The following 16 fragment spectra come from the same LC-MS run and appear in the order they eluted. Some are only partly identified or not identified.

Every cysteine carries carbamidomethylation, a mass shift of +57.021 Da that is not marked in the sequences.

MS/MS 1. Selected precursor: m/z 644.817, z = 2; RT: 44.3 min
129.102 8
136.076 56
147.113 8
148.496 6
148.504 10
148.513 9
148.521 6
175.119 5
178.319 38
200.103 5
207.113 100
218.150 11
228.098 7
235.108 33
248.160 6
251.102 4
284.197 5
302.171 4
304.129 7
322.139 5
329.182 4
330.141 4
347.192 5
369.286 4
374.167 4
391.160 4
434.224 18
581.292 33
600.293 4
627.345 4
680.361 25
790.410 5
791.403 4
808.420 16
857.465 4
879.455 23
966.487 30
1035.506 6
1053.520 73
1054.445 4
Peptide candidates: {"AYSSAQVFSEAK isolated at M+1": 0.99}
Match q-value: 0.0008
Peak labels: 129.102: y1-H2O, 136.076: imm Y, 147.113: y1, 200.103: int AQ, 207.113: a2, 218.150: y2, 235.108: b2, 251.102: int YS, 304.129: b3-H2O, 322.139: b3, 329.182: y3-H2O, 347.192: y3, 374.167: int SSAQ, 391.160: b4-H2O, 434.224: y4, 581.292: y5, 680.361: y6, 790.410: y7-H2O, 808.420: y7, 879.455: y8, 966.487: y9, 1035.506: y10-H2O, 1053.520: y10

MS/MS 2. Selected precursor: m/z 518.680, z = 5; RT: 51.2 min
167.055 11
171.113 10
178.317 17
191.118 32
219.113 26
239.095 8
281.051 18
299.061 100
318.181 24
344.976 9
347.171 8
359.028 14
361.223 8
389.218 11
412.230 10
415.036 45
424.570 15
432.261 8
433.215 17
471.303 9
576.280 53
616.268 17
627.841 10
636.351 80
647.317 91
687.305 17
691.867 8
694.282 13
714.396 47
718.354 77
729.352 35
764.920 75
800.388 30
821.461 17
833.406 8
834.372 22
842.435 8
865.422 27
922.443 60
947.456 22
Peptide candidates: {"FAADRDSALITGVPIRQEVHHQK isolated at M+1": 0.90}
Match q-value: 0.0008
Peak labels: 191.118: a2, 219.113: b2, 412.230: y3, 424.570: y10+++, 627.841: y10-NH3++, 636.351: y10++, 714.396: y12++, 764.920: y13++, 821.461: y14++, 834.372: b8, 947.456: b9

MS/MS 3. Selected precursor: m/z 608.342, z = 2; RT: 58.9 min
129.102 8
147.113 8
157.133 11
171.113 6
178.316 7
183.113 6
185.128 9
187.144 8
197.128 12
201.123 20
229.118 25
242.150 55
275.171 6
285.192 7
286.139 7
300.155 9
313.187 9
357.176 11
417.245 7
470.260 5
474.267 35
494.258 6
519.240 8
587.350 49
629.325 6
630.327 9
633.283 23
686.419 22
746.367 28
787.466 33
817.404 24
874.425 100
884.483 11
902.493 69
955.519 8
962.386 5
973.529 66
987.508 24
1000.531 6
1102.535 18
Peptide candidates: {"GALADTVIGNGVK isolated at M+1": 0.50, "GALADTVLGNGVK isolated at M+1": 0.50}
Peak labels, taking the likeliest candidate: 129.102: y1-H2O, 147.113: y1, 157.133: int AL-CO, 171.113: int IG, 183.113: int TV-H2O, 185.128: int AL, 201.123: int TV, 242.150: b3, 285.192: y3-H2O, 300.155: int LAD, 313.187: b4, 417.245: y4, 474.267: y5, 587.350: y6, 686.419: y7, 787.466: y8, 884.483: y9-H2O, 902.493: y9, 955.519: y10-H2O, 973.529: y10

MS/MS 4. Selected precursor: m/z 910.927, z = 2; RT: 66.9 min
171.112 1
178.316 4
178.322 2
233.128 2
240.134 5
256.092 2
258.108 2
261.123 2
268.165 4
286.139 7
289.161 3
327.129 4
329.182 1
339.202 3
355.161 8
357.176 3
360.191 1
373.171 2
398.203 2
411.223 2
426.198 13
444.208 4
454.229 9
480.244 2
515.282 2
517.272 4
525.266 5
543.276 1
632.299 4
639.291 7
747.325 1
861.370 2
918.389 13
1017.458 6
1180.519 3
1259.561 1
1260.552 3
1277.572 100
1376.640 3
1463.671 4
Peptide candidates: {"VADASVPYVGNDDVEGGR isolated at M+1": 0.99}
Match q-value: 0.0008
Peak labels: 171.112: b2, 233.128: int PY-CO, 258.108: int ADA, 261.123: int PY, 286.139: b3, 289.161: y3, 329.182: a4, 357.176: b4, 360.191: int VPY, 373.171: int DASV, 426.198: b5-H2O, 444.208: b5, 515.282: a6, 517.272: y5, 525.266: b6-H2O, 543.276: b6, 632.299: y6, 639.291: y12++, 747.325: y7, 861.370: y8, 918.389: y9, 1017.458: y10, 1180.519: y11, 1259.561: y12-H2O, 1260.552: y12-NH3, 1277.572: y12, 1376.640: y13, 1463.671: y14

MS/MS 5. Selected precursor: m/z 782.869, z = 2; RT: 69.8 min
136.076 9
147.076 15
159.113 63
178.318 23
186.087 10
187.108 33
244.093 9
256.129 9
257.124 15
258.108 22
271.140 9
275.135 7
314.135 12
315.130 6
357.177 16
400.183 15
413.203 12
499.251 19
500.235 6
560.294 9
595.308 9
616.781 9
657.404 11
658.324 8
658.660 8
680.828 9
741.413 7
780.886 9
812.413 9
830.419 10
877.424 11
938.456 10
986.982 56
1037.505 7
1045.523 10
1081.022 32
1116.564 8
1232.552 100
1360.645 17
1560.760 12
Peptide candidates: {"AAQEVIEAYQADQQ isolated at M+1": 0.90}
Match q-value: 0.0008
Peak labels: 136.076: imm Y, 147.076: y1, 257.124: y2-H2O, 258.108: y2-NH3, 271.140: b3, 275.135: y2, 400.183: b4, 499.251: b5, 595.308: b6-NH3, 812.413: b8

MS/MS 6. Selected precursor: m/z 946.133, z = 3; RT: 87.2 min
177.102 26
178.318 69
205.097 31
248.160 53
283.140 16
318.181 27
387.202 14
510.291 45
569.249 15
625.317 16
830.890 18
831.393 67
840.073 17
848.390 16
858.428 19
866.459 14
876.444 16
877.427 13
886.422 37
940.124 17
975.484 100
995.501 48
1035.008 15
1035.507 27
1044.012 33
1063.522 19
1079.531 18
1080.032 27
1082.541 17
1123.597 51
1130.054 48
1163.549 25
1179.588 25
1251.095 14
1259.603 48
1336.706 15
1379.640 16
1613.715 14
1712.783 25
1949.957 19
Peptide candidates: {"GFICVTAHPVGCEANVKEQIDYVTK isolated at M+1": 0.99}
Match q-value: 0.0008
Peak labels: 177.102: a2, 205.097: b2, 248.160: y2, 318.181: b3, 510.291: y4, 625.317: y5, 840.073: y22+++, 848.390: b16-NH3++, 858.428: a8, 866.459: y7, 877.427: y15++, 886.422: b8, 940.124: p-NH3+++, 975.484: y17++, 995.501: y8, 1035.008: y18-H2O++, 1035.507: y18-NH3++, 1044.012: y18++, 1079.531: y19++, 1080.032: y19++ 13C, 1082.541: b10, 1123.597: y9, 1130.054: y20++, 1163.549: b21++, 1179.588: y21++, 1251.095: y22-NH3++, 1259.603: y22++, 1336.706: y11, 1613.715: b15, 1712.783: b16, 1949.957: y17

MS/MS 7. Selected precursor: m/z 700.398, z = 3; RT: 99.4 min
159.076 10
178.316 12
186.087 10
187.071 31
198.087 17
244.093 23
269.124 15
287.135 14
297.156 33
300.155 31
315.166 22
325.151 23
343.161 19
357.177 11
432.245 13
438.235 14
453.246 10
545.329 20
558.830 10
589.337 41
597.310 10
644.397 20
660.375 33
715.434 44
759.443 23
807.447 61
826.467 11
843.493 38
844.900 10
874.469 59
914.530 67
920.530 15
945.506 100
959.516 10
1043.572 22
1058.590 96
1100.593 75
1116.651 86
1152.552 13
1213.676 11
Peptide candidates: {"GGTALAVNANLPVLPIAHNAGK isolated at M+1": 0.50, "GGTALAVNADLPVLPIAHNAGK": 0.05}
Peak labels, taking the likeliest candidate: 198.087: b3-H2O, 269.124: b4-H2O, 287.135: b4, 453.246: b6-H2O, 558.830: y11++, 597.310: y6, 807.447: y8, 920.530: y9, 1116.651: y11

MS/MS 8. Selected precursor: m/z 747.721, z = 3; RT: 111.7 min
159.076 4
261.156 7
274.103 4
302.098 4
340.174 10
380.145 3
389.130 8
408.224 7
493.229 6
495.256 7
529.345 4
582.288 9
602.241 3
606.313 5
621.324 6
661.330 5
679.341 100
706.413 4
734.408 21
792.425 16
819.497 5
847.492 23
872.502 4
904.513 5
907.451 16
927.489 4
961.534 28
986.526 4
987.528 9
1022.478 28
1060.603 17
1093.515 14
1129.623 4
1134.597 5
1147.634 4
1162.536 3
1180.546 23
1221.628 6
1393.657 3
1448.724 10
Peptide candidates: {"KISEYLIGGVSADDLPSSFGGK isolated at M+1": 0.99}
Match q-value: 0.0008
Peak labels: 159.076: int SA, 261.156: y3, 274.103: int SAD, 302.098: int ADD, 340.174: y7++, 380.145: int SEY, 389.130: int SADD, 408.224: y4, 493.229: int ISEY, 495.256: y5, 582.288: y6, 621.324: b5, 661.330: y7-H2O, 679.341: y7, 706.413: a6, 734.408: b6, 792.425: y8, 819.497: a7, 847.492: b7, 904.513: b8, 907.451: y9, 961.534: b9, 1022.478: y10, 1060.603: b10, 1093.515: y11, 1129.623: b11-H2O, 1147.634: b11, 1162.536: y12-H2O, 1180.546: y12, 1393.657: y15, 1448.724: b14

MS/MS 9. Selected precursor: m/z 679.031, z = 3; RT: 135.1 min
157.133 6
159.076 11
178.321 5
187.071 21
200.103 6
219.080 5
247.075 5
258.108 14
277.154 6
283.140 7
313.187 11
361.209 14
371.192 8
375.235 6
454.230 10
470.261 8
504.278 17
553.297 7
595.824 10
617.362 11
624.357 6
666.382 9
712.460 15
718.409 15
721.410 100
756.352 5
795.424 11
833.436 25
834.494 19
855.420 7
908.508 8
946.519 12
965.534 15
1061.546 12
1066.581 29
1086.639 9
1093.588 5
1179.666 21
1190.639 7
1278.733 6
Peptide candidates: {"DAAQGAELVITMLPAAAHVR isolated at M+1": 0.85, "DAAQGAELVLTMLPAAAHVR isolated at M+1": 0.05}
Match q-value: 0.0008
Peak labels, taking the likeliest candidate: 159.076: a2, 187.071: b2, 200.103: int AQ, 258.108: b3, 361.209: y7++, 371.192: int GAEL, 624.357: y6, 721.410: y7, 756.352: b8, 834.494: y8, 855.420: b9, 965.534: y9, 1066.581: y10, 1179.666: y11, 1278.733: y12

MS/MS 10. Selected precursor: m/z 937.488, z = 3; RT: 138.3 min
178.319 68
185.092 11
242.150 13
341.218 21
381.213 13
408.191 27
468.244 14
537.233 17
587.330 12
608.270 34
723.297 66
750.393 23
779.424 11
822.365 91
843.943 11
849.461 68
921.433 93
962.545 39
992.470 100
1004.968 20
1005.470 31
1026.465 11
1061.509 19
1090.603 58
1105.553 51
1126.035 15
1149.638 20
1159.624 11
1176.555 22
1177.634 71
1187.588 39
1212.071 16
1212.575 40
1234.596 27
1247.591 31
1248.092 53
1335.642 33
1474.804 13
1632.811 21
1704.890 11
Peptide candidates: {"SRPVFYVLQSPSLTELAVVDAECTK isolated at M+1": 0.99}
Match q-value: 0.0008
Peak labels: 185.092: int SP, 242.150: int LQ, 341.218: int VLQ, 408.191: y3, 537.233: y4, 587.330: b5, 608.270: y5, 723.297: y6, 750.393: b6, 779.424: b14-H2O++, 822.365: y7, 843.943: b15-H2O++, 849.461: b7, 921.433: y8, 962.545: b8, 992.470: y9, 1090.603: b9, 1105.553: y10, 1149.638: a10, 1159.624: b10-H2O, 1177.634: b10, 1234.596: y11, 1335.642: y12, 1474.804: b13, 1632.811: y15, 1704.890: b15

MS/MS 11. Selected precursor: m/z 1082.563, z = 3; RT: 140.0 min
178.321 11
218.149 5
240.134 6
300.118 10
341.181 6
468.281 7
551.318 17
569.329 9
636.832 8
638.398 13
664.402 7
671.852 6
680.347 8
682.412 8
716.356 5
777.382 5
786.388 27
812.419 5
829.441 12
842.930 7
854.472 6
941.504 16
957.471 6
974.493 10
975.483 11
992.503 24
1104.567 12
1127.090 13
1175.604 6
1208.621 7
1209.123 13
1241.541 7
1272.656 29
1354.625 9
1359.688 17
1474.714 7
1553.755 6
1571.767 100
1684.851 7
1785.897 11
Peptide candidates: {"LSGSSLGNLYPLTGVTLPDSPAYSTDGHLIAK isolated at M+1": 0.90}
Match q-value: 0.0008
Peak labels: 218.149: y2, 240.134: b3-H2O, 300.118: int PDS, 468.281: int PLTGV, 569.329: int PLTGVT, 636.832: y12++, 638.398: y6, 680.347: y13++, 716.356: b8, 777.382: y15-H2O++, 786.388: y15++, 812.419: b9-NH3, 829.441: b9, 842.930: y16++, 854.472: y8, 941.504: y9, 974.493: b10-H2O, 975.483: b10-NH3, 992.503: b10, 1104.567: y10, 1127.090: y22++, 1175.604: y11, 1208.621: y23++, 1209.123: y23++ 13C, 1272.656: y12, 1359.688: y13, 1474.714: y14, 1553.755: y15-H2O, 1571.767: y15, 1684.851: y16, 1785.897: y17

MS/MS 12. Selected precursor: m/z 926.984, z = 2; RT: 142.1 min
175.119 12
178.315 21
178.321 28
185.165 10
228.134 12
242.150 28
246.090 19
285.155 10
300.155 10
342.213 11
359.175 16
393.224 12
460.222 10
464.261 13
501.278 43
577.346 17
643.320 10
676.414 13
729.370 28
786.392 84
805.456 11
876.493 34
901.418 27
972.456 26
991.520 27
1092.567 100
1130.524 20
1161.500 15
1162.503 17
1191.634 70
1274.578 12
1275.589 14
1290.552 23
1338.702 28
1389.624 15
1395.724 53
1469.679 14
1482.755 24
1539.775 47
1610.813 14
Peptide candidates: {"AGIAGSGFVTDAEVLAFAR isolated at M+1": 0.99}
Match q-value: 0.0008
Peak labels: 175.119: y1, 242.150: b3, 300.155: int AEV, 393.224: y3, 464.261: y4, 577.346: y5, 643.320: b8-H2O, 676.414: y6, 805.456: y7, 876.493: y8, 991.520: y9, 1092.567: y10, 1191.634: y11, 1338.702: y12, 1395.724: y13, 1482.755: y14, 1539.775: y15, 1610.813: y16

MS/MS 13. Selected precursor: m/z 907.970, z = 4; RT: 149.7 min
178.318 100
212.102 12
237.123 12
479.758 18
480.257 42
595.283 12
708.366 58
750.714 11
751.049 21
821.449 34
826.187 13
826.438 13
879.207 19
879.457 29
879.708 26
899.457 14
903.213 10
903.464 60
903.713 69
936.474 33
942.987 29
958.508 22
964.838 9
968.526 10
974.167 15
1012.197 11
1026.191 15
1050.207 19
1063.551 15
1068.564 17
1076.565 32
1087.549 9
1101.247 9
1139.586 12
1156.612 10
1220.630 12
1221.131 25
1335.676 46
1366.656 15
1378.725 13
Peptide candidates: {"NPDILATIATRPDRPFSVGFAAETEHLLDYAAR isolated at M+1": 0.90}
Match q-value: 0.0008
Peak labels: 212.102: b2, 479.758: y8++, 480.257: y4, 595.283: y5, 708.366: y6, 750.714: y20+++, 751.049: y20+++ 13C, 821.449: y7, 826.187: y30++++, 826.438: y30++++ 13C, 879.207: y32++++, 879.457: y32++++ 13C, 879.708: y32++++ 13C2, 903.213: p-H2O++++, 903.464: p-NH3++++, 903.713: p-NH3++++ 13C, 936.474: b26+++, 958.508: y8, 974.167: b27+++, 1050.207: b29+++, 1063.551: y29+++, 1076.565: b20-NH3++, 1087.549: y9, 1101.247: y30+++, 1139.586: y31+++, 1220.630: b23++, 1221.131: b23++ 13C, 1335.676: b25++, 1378.725: b13

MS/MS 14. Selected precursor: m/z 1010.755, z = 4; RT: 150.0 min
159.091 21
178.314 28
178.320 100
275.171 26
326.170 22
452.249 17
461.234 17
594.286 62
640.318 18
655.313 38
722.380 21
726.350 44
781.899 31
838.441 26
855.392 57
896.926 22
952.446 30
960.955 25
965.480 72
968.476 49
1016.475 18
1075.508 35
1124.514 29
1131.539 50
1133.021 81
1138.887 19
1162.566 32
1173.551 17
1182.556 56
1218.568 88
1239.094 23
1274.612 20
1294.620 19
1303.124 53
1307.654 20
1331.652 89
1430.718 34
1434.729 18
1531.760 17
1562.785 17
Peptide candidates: {"GWKPGNPLDPATTVGALVDTQQM[Oxidation]NTVLSYIEAGHADGAK isolated at M+1": 0.99}
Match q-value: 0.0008
Peak labels: 159.091: imm W, 275.171: y3, 326.170: int PLD, 461.234: y5, 594.286: int PGNPLD, 640.318: b6, 655.313: y7, 726.350: y8, 781.899: b16++, 838.441: b17++, 855.392: y9, 896.926: y17++, 952.446: y18-NH3++, 960.955: y18++, 965.480: b9, 968.476: y10, 1016.475: y19-NH3++, 1075.508: y20++, 1124.514: y21-NH3++, 1131.539: y11, 1133.021: y21++, 1173.551: y22-H2O++, 1182.556: y22++, 1218.568: y12, 1239.094: y23++, 1274.612: y24++, 1294.620: y25-NH3++, 1303.124: y25++, 1331.652: y13, 1430.718: y14, 1434.729: b14, 1531.760: y15, 1562.785: b16

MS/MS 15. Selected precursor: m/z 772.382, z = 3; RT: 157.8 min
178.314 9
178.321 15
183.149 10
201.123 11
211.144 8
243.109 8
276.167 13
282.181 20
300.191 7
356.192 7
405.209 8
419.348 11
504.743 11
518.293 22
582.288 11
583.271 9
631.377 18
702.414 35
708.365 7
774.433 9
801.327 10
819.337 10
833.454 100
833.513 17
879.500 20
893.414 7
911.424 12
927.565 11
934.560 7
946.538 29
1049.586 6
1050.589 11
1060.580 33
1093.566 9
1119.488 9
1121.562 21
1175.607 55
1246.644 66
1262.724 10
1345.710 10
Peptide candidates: {"IPM[Oxidation]ACETLADFDTPLSIYLK isolated at M+1": 0.90}
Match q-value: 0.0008
Peak labels: 183.149: a2, 211.144: b2, 801.327: b7-H2O, 819.337: b7, 833.513: y7, 934.560: y8, 1049.586: y9, 1050.589: y9 13C

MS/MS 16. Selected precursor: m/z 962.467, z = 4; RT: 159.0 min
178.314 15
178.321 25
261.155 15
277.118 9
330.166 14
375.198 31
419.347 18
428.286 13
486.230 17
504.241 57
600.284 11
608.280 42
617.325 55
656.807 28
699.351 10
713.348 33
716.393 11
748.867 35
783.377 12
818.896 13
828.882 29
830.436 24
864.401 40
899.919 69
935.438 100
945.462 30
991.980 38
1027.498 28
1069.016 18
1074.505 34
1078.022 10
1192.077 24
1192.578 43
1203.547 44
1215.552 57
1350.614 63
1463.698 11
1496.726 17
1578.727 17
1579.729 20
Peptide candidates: {"AFLHSHSYTGNPLACAAALATLDIFEEDNVIENNK isolated at M+1": 0.99}
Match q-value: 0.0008
Peak labels: 261.155: y2, 277.118: int FE, 330.166: int TLD, 375.198: y3, 486.230: y4-H2O, 504.241: y4, 600.284: b17+++, 608.280: b11++, 617.325: y5, 656.807: b12++, 713.348: b13++, 716.393: y6, 748.867: b14++, 828.882: b15++, 830.436: y7, 864.401: b16++, 899.919: b17++, 935.438: b18++, 945.462: y8, 991.980: b19++, 1027.498: b20++, 1069.016: b21-H2O++, 1074.505: y9, 1078.022: b21++, 1192.077: b23++, 1192.578: b23++ 13C, 1203.547: y10, 1215.552: b11, 1350.614: y11, 1463.698: y12, 1496.726: b14, 1578.727: y13, 1579.729: y13 13C

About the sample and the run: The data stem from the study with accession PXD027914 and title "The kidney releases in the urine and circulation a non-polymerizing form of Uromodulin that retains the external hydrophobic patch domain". Sample details: organism: Homo sapiens; method: Orbitrap Fusion Lumos, trypsin digest, EThcD. Proteins were cut into peptides with trypsin. The spectra were recorded with HCD fragmentation.